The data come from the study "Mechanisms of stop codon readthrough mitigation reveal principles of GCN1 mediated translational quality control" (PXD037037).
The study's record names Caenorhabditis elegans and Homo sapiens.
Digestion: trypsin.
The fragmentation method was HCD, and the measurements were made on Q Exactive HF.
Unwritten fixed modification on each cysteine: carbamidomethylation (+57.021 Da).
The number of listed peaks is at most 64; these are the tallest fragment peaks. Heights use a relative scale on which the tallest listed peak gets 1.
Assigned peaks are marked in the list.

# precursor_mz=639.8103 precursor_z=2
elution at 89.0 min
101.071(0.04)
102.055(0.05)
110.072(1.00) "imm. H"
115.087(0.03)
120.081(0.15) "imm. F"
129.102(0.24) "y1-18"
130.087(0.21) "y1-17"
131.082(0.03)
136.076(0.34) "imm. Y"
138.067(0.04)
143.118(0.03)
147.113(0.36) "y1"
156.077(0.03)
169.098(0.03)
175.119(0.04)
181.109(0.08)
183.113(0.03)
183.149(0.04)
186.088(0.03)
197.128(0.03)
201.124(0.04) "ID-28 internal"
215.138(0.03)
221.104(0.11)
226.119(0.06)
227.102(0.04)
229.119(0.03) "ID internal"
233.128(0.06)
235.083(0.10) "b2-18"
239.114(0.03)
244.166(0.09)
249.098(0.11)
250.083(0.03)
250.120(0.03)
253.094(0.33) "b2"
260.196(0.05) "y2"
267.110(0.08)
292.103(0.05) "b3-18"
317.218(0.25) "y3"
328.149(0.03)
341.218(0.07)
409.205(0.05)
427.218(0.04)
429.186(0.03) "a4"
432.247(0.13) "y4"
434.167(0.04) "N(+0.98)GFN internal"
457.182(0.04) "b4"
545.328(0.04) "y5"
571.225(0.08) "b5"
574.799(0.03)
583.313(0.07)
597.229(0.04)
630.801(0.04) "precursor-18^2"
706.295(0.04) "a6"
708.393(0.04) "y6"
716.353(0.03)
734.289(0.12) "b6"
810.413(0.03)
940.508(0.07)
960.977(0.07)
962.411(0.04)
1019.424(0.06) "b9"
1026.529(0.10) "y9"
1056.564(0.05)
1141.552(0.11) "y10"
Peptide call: HN(+0.98)GFNYIDGLK - 99%
PTMs: deamidation on N2
Calculated monoisotopic mass: 1277.6041 Da
Intensity explained: 69%
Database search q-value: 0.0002
Protein match: NADH dehydrogenase [ubiquinone] 1 alpha subcomplex subunit 10, mitochondrial (nuo-4, Q21233)
Position in protein: 51-61
Taxon: Caenorhabditis elegans
Neutral mass: 1277.606 Da
Stretches of unproven order: G3-F4